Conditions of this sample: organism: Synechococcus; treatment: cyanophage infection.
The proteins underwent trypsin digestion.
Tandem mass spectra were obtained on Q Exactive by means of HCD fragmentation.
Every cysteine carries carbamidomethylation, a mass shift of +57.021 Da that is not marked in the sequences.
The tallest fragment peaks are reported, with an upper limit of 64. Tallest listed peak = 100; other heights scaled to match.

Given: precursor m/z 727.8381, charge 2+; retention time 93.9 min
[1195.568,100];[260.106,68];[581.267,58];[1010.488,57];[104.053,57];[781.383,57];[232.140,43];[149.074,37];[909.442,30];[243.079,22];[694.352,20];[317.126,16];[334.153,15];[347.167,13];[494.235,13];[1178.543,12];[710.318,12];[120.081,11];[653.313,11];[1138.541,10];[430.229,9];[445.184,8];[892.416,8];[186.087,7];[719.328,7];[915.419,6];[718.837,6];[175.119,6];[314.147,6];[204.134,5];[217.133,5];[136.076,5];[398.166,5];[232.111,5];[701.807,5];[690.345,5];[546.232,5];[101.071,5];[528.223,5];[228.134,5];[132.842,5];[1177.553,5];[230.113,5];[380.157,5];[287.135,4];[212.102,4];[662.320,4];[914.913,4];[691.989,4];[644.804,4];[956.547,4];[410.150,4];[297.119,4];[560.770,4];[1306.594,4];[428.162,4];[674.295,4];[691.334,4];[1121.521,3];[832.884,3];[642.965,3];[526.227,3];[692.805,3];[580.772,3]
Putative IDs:
1. MQGQTQSISFDGR (confidence 0.99)
Mods: none | Explained intensity: 82%
Marked peaks: 1195.568 is y11, 260.106 is b2, 581.267 is y5, 1010.488 is y9, 104.053 is immonium M, 781.383 is y7, 232.140 is y2, 909.442 is y8, 243.079 is b2-NH3, 694.352 is y6, 317.126 is b3, 347.167 is y3, 494.235 is y4, 1178.543 is y11-NH3, 120.081 is immonium F, 653.313 is y12-H2O^2+, 1138.541 is y10, 430.229 is int. TQSI, 445.184 is b4, 892.416 is y8-NH3, 186.087 is int. QG, 719.328 is precursor-NH3^2+, 718.837 is precursor-H2O^2+, 175.119 is y1, 314.147 is int. QGQ, 232.111 is a2, 546.232 is b5, 101.071 is immonium Q, 528.223 is b5-H2O, 1177.553 is y11-H2O, 230.113 is int. QT, 287.135 is int. GQT, 212.102 is int. QT-H2O, 662.320 is y12^2+, 560.770 is y10-H2O^2+, 1306.594 is y12-NH3, 428.162 is b4-NH3, 674.295 is b6, 1121.521 is y10-NH3